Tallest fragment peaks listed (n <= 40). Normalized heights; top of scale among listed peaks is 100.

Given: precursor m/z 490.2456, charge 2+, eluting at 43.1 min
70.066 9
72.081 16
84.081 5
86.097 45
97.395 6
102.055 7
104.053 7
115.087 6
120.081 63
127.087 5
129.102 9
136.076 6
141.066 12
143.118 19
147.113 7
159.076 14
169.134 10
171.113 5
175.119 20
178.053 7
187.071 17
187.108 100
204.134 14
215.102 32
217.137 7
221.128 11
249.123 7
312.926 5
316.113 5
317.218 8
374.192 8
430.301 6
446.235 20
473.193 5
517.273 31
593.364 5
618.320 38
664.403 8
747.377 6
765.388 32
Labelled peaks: Imm-V at 72.081; Imm-E at 102.055; Imm-F at 120.081; y1 at 175.119; a2 at 187.108; b2 at 215.102; internal-FT-CO at 221.128; internal-FT at 249.123; y7-H2O 2+ at 374.192; y4 at 446.235; y5 at 517.273; y6 at 618.320; y7-H2O at 747.377; y7 at 765.388
First choice: DVFTAAAER 99%
PTMs: none; Monoisotopic mass: 978.4771 Da; Mass error: -0.4 ppm; Cleavages seen: 5 of 8; From protein: Proteasome subunit beta (PLOB_00009543, A0ABN8QUG6); Residues the ladder does not order: D1-V2, A6-E8

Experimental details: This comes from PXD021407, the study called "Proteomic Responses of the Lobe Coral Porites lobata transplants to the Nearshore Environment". The origin of the sample is Porites lobata. The protease used was trypsin. Instrument and fragmentation method: Q Exactive, HCD.